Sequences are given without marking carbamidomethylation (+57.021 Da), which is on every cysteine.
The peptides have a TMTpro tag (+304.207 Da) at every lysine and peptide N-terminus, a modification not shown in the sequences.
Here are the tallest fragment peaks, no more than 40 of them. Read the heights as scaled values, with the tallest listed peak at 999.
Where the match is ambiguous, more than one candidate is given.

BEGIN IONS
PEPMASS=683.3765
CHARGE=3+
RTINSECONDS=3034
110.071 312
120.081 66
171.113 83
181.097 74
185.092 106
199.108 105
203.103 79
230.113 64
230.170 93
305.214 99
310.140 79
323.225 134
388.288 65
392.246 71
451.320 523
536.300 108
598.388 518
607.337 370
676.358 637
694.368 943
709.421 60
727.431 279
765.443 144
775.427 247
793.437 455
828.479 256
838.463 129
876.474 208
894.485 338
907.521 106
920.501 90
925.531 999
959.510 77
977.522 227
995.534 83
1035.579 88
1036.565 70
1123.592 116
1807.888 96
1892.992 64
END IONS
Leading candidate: SSGASVTTQPTEFK (99%)
Mods: only the fixed ones | Calculated monoisotopic mass: 2047.1083 Da | Share of listed intensity explained: 87% | Bonds covered: 12 of 13 | Source protein: Polymerase delta-interacting protein 3 (Poldip3, A6HT84) | Position in protein: 404-417 | Organism: Rattus norvegicus | Precursor neutral mass: 2047.108 Da
Peak annotations: 451.320 -> y1, 598.388 -> y2, 727.431 -> y3, 828.479 -> y4, 925.531 -> y5, 392.246 -> b1, 536.300 -> b3, 607.337 -> b4, 694.368 -> b5, 793.437 -> b6, 894.485 -> b7, 995.534 -> b8, 1123.592 -> b9, 709.421 -> y3-H2O, 907.521 -> y5-H2O, 1035.579 -> y6-H2O, 1036.565 -> y6-NH3, 676.358 -> b5-H2O, 775.427 -> b6-H2O, 876.474 -> b7-H2O, 977.522 -> b8-H2O, 765.443 -> a6, 171.113 -> internal PT-CO, 181.097 -> internal PT-H2O, 185.092 -> internal TT-H2O, 199.108 -> internal PT, 203.103 -> internal TT, 230.113 -> internal TQ, 120.081 -> Imm-F, 305.214 -> tag ion

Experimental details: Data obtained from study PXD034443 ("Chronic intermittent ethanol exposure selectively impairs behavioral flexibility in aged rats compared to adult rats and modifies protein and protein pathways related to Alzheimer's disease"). In terms of species, the sample is from Rattus norvegicus. Conditions of this sample: material: hippocampus; time: young adult (8 weeks old at start); tmt mix: ethanol gavage and water gavage rats; fraction: 24. The protein sample was treated with trypsin for digestion. Which instrument? Q Exactive HF.